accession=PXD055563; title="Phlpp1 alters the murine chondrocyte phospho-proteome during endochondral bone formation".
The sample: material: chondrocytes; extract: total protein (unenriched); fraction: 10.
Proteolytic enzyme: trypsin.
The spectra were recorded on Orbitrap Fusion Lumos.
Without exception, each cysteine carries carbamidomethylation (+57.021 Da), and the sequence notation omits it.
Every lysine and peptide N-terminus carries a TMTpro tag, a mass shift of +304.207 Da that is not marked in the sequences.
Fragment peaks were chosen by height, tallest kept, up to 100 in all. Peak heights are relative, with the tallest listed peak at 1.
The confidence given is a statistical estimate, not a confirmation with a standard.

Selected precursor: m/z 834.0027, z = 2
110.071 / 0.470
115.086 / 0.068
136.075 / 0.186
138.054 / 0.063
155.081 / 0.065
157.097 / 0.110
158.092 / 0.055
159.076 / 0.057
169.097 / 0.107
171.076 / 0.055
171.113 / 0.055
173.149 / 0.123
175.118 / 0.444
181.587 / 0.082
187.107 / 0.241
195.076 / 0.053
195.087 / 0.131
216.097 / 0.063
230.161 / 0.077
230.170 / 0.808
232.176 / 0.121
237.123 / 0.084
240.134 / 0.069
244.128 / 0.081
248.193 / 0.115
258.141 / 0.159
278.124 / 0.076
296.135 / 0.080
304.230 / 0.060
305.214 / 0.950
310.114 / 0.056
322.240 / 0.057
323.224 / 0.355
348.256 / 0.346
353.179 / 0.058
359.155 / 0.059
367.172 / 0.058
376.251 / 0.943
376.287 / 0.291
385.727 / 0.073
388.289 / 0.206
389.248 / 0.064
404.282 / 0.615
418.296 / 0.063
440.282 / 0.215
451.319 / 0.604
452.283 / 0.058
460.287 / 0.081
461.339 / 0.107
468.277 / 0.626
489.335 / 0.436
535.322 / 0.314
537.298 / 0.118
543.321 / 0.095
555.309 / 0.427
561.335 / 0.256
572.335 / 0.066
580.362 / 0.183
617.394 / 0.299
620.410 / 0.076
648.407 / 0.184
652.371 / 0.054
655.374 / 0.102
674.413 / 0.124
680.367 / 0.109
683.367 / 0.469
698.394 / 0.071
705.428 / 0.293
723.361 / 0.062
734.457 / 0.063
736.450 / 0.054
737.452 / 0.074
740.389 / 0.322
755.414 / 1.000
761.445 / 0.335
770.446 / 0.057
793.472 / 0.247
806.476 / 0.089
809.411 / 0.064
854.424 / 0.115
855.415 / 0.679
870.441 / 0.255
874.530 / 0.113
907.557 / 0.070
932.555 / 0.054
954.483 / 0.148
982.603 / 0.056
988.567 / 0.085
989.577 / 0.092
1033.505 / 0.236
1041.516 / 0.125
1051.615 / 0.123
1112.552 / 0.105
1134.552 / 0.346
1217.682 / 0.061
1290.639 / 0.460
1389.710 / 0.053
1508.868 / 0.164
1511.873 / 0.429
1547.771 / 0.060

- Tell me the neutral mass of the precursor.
  The expression (m/z − 1.00728) × 2 evaluates to 1665.991 Da.

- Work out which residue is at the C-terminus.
  It is lysine (K).

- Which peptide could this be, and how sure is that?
  ALQGSLGGVEK
Confidence: 0.99

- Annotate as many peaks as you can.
  451.319 y1 +K, 580.362 y2 +E, 736.450 y4 +GV, 793.472 y5 +G, 376.251 b1 +A, 489.335 b2 +L, 617.394 b3 +Q, 674.413 b4 +G, 761.445 b5 +S, 874.530 b6 +L, 988.567 b8 +GG, 348.256 a1, 461.339 a2, 305.214 intact tag, 989.577 b8 13C

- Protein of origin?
  E3 ubiquitin-protein ligase BRE1B (Rnf40, Q3U319), residues 837 to 847.

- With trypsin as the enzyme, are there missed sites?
  No, none.

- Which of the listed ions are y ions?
  y1, y2, y4 and y5.